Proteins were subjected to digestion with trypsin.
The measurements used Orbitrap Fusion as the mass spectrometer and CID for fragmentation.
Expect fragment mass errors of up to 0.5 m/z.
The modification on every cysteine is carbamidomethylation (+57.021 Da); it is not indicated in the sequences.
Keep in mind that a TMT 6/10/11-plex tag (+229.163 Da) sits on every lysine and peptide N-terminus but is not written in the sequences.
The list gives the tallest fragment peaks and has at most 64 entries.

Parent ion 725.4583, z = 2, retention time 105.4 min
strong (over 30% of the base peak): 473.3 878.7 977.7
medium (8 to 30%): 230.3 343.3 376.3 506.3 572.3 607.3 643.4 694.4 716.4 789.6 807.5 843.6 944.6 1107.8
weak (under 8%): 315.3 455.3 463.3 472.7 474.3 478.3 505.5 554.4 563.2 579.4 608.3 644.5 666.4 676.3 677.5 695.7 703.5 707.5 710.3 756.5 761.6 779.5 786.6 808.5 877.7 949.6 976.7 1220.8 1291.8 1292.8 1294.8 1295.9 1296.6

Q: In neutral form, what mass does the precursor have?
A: 1448.902 Da, from (m/z − 1.00728) × 2.

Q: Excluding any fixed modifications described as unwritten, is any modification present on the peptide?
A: No modification to report.

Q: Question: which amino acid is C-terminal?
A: It is lysine (K).

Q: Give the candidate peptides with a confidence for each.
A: LYTSIAVPK (almost certain, 99%)

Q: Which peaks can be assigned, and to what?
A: 376.3 -> y1+, 473.3 -> y2+, 572.3 -> y3+, 643.4 -> y4+, 756.5 -> y5+, 843.6 -> y6+, 944.6 -> y7+, 472.7 -> y7++, 1107.8 -> y8+, 343.3 -> b1+, 506.3 -> b2+, 607.3 -> b3+, 694.4 -> b4+, 807.5 -> b5+, 878.7 -> b6+, 977.7 -> b7+, 554.4 -> y3-H2O+, 676.3 -> b4-H2O+, 789.6 -> b5-H2O+, 315.3 -> a1+, 478.3 -> a2+, 579.4 -> a3+, 779.5 -> a5+, 949.6 -> a7+, 716.4 -> p-H2O++, 474.3 -> y2+ iso1, 608.3 -> b3+ iso1, 644.5 -> y4+ iso1, 677.5 -> b4-H2O+ iso1, 808.5 -> b5+ iso1

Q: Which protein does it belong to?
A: Eukaryotic translation initiation factor 3 subunit L (PAPYR_6321, A0ABQ8UFM6), residues 410 to 418.

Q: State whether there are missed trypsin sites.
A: Count: 0.